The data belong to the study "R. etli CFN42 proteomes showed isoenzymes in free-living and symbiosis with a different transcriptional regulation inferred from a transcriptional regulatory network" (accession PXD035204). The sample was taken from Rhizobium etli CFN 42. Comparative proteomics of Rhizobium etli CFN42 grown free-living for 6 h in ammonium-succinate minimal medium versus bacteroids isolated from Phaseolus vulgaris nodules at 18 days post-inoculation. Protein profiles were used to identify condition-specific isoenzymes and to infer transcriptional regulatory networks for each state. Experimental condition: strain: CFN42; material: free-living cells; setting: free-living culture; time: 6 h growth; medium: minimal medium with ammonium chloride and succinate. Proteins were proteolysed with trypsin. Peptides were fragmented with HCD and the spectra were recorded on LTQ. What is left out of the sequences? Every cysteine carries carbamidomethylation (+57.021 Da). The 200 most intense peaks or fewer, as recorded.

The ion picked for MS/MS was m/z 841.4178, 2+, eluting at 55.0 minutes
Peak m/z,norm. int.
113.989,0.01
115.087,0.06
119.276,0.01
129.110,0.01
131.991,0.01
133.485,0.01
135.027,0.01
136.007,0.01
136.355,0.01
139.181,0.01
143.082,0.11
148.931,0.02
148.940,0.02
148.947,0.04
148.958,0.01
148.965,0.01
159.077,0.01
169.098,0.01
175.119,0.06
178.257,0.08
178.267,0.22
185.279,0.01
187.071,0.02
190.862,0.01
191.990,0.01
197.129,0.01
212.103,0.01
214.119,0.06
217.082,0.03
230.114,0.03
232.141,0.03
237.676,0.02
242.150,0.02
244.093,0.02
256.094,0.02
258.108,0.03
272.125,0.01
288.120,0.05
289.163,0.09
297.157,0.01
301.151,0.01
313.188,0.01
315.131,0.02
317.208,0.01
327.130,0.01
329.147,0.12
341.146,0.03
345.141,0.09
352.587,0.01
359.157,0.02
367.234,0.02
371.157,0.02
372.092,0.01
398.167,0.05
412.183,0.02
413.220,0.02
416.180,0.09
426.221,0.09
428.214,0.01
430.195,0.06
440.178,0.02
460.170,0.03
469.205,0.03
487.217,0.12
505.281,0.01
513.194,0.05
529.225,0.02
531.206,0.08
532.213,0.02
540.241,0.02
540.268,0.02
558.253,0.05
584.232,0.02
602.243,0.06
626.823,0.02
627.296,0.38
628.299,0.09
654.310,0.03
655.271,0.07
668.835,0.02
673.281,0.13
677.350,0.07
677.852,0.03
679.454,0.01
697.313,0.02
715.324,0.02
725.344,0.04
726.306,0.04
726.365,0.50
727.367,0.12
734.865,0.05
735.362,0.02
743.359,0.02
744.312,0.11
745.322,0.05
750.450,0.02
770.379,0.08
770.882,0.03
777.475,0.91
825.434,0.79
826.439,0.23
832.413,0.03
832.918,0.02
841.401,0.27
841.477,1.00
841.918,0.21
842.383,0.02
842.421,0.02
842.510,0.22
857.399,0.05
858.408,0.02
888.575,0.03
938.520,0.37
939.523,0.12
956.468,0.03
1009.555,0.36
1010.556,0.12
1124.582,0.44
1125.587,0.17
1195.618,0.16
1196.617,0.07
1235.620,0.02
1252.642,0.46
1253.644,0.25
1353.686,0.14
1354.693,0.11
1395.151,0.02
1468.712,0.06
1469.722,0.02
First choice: AAADTGADAIVVSNHGGR, near certain, 99%
Modifications: none
Monoisotopic mass: 1680.8180 Da
Error: +1.8 ppm
Explained intensity: 64%
Cleavages seen: 16 of 17
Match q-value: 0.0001
Protein: L-lactate dehydrogenase (Cytochrome) protein (lldD3, Q2K5I9)
Protein's organism: Rhizobium etli
Observed mass: 1680.821 Da
Residues the ladder does not order: none
Fragment assignments:
- 175.119: y1
- 232.141: y2
- 289.163: y3
- 426.221: y4
- 540.268: y5
- 627.296: y6
- 726.365: y7
- 825.434: y8
- 938.520: y9
- 1009.555: y10
- 505.281: y10^2
- 1124.582: y11
- 1195.618: y12
- 1252.642: y13
- 626.823: y13^2
- 1353.686: y14
- 677.350: y14^2
- 1468.712: y15
- 734.865: y15^2
- 770.379: y16^2
- 143.082: b2
- 214.119: b3
- 329.147: b4
- 430.195: b5
- 487.217: b6
- 558.253: b7
- 673.281: b8
- 744.312: b9
- 857.399: b10
- 956.468: b11
- 1235.620: y13-NH3
- 668.835: y14-NH3^2
- 412.183: b5-H2O
- 469.205: b6-H2O
- 540.241: b7-H2O
- 655.271: b8-H2O
- 726.306: b9-H2O
- 115.087: a2
- 301.151: a4
- 832.413: prec-H2O^2
- 159.077: internal TG
- 187.071: internal AD
- 212.103: internal TGA-H2O
- 217.082: internal DT
- 230.114: internal TGA
- 244.093: internal GAD
- 258.108: internal AAD
- 288.120: internal ADT
- 315.131: internal GADA
- 345.141: internal ADTG
- 359.157: internal AADT
- 628.299: y6 isotope
- 677.852: y14^2 isotope
- 727.367: y7 isotope
- 735.362: y15^2 isotope
- 745.322: b9 isotope
- 770.882: y16^2 isotope
- 826.439: y8 isotope
- 832.918: prec-H2O^2 isotope
- 858.408: b10 isotope
- 939.523: y9 isotope
- 1010.556: y10 isotope
- 1125.587: y11 isotope
- 1196.617: y12 isotope
- 1253.644: y13 isotope
- 1354.693: y14 isotope
- 1469.722: y15 isotope